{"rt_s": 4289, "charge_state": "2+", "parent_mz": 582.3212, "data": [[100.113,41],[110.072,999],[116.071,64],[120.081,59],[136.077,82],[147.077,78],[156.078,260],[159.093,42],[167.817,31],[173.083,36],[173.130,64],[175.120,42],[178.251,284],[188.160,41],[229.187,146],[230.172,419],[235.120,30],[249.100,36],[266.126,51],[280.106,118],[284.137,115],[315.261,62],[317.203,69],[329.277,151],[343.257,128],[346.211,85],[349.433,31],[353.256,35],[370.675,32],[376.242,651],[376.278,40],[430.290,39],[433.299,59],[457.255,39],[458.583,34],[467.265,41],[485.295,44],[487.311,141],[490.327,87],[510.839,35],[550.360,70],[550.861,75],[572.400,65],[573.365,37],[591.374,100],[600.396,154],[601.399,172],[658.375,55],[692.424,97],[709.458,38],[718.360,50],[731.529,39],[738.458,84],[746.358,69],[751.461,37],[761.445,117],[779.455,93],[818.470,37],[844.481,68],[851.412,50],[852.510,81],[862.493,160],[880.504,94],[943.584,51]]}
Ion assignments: 147.077: y1 +Q | 284.137: y2 +H | 343.257: b1 +[TMT6plex]-I | 490.327: b2 +F | 591.374: b3 +T | 692.424: b4 +T | 779.455: b5 +S | 880.504: b6 +T | 266.126: y2-H2O | 573.365: b3-H2O | 761.445: b5-H2O | 862.493: b6-H2O | 315.261: a1 | 751.461: a5 | 852.510: a6 | 110.072: H immonium | 120.081: F immonium | 230.172: intact tag
Peptide: [TMT6plex]-IFTTSTHQ
Est. probability: 0.99
PTMs: a TMT 6/10/11-plex tag on the N-terminus
Elemental formula: C49[13C]4H83N12[15N]O16
Calculated monoisotopic mass: 1162.6185 Da
Matched intensity: 42%
Cleavages seen: 7 of 7
Species: Desulfitobacterium hafniense
Observed mass: 1162.628 Da
Order taken from the database: none

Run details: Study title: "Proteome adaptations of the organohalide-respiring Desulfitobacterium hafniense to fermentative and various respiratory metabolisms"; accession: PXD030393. Organism(s): Desulfitobacterium hafniense DCB-2. Proteins were proteolysed with trypsin. Fragmentation by HCD; spectra measured on Orbitrap Fusion Lumos.